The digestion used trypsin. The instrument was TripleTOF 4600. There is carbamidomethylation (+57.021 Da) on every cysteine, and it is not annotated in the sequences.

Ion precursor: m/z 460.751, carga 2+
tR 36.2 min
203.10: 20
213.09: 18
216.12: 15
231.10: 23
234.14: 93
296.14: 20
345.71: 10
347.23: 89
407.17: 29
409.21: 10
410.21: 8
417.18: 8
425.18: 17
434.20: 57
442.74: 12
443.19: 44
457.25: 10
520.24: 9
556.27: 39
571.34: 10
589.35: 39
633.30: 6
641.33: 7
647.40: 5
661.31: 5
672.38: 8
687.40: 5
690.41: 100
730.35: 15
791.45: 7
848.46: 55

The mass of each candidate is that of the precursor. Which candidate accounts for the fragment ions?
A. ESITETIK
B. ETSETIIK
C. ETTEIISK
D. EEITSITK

Option C. b and y ions matched in the spectrum: 2 for A, 5 for B, 7 for C and 1 for D.

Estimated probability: 0.99
Annotated peaks:
ion	m/z
a2	203.10
b2	231.10
y2	234.14
y6++	345.71
y3	347.23
b5-H2O	556.27
y5-H2O	571.34
y5	589.35
y6-H2O	672.38
y6	690.41
y7	791.45